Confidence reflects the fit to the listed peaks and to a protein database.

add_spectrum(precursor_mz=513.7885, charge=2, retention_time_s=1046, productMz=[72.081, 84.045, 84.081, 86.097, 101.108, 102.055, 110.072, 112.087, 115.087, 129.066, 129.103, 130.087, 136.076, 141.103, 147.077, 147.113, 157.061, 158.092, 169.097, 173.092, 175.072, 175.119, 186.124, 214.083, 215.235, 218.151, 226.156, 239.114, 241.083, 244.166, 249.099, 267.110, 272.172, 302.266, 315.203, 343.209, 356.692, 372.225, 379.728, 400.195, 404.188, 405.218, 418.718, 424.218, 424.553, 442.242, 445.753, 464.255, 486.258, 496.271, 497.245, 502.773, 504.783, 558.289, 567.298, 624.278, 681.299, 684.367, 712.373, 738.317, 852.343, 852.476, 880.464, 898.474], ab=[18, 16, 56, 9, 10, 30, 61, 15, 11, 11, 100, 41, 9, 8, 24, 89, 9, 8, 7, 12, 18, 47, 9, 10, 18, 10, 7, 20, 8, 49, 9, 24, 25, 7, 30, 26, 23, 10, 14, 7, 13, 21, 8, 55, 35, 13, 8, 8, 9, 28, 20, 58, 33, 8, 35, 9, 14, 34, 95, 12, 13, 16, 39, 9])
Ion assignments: 147.113 -> y1 +K, 218.151 -> y2 +A, 315.203 -> y3 +P, 372.225 -> y4 +G, 684.367 -> y8, 464.255 -> y10^2 +SR, 343.209 -> b3 +VSR, 712.373 -> b8, 356.692 -> b8^2, 405.218 -> b9^2 +P, 880.464 -> b10 +A, 129.103 -> y1-H2O, 130.087 -> y1-NH3, 169.097 -> b2-H2O, 504.783 -> prec-H2O^2, 72.081 -> V immonium, 84.081 -> K-NH3 immonium, 101.108 -> K immonium, 112.087 -> R-NH3 immonium
Potential peptides:
1. VSRPASGGPAK (prob. 99%)
Modified residues: none
Calculated monoisotopic mass: 1025.5618 Da
Explained intensity: 44%
Bond coverage: 6 of 10
Source protein: Uncharacterized protein (Esi_0048_0111, D7G2R0)
Taxon: Ectocarpus siliculosus
Observed mass: 1025.562 Da
Termini: one end was not made by the enzyme

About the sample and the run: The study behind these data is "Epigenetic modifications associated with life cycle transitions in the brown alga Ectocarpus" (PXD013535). Origin (species): Ectocarpus siliculosus. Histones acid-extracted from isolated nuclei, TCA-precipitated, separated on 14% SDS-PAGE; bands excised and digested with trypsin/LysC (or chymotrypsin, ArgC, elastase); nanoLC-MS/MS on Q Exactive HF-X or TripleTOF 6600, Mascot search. Experimental condition: strain: Ec32; material: histones from isolated nuclei; extract: acid-extracted histones, SDS-PAGE gel band, protease digest. The digest was prepared with trypsin. Mass spectrometer Q Exactive HF-X, fragmentation HCD.